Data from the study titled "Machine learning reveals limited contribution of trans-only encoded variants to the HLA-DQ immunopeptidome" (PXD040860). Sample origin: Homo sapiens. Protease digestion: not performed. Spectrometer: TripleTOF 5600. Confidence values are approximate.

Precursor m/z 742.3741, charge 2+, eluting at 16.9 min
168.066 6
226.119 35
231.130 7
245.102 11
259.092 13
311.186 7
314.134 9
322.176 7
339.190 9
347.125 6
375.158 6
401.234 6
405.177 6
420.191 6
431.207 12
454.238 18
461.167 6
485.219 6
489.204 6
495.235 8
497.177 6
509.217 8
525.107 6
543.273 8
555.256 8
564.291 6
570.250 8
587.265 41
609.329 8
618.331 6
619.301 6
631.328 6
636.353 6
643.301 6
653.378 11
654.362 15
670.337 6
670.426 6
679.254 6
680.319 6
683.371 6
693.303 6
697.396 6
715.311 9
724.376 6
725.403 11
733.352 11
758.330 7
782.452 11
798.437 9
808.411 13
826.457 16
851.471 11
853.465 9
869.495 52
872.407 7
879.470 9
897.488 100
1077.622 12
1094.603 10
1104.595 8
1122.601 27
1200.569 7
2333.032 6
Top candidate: DRAPLTATAPQLDD
Probability correct: 90%
Modifications: none; Monoisotopic mass: 1482.7314 Da; Explained intensity: 41%; Bonds covered: 5 of 13; Protein: Marginal zone B- and B1-cell-specific protein (MZB1, Q8WU39); Position in protein: 23-36
Ion assignments:
168.066 6 unknown
226.119 35 unknown
231.130 7 unknown
245.102 11 unknown
259.092 13 unknown
311.186 7 unknown
314.134 9 unknown
322.176 7 unknown
339.190 9 unknown
347.125 6 unknown
375.158 6 unknown
401.234 6 unknown
405.177 6 unknown
420.191 6 unknown
431.207 12 unknown
454.238 18 unknown
461.167 6 unknown
485.219 6 unknown
489.204 6 unknown
495.235 8 unknown
497.177 6 unknown
509.217 8 unknown
525.107 6 unknown
543.273 8 unknown
555.256 8 unknown
564.291 6 unknown
570.250 8 y5-17
587.265 41 y5
609.329 8 unknown
618.331 6 unknown
619.301 6 unknown
631.328 6 unknown
636.353 6 b6-18
643.301 6 unknown
653.378 11 unknown
654.362 15 b6
670.337 6 unknown
670.426 6 unknown
679.254 6 unknown
680.319 6 unknown
683.371 6 unknown
693.303 6 unknown
697.396 6 unknown
715.311 9 unknown
724.376 6 unknown
725.403 11 b7
733.352 11 unknown
758.330 7 unknown
782.452 11 unknown
798.437 9 unknown
808.411 13 unknown
826.457 16 b8
851.471 11 unknown
853.465 9 unknown
869.495 52 a9
872.407 7 unknown
879.470 9 b9-18
897.488 100 b9
1077.622 12 unknown
1094.603 10 a11
1104.595 8 b11-18
1122.601 27 b11
1200.569 7 unknown
2333.032 6 unknown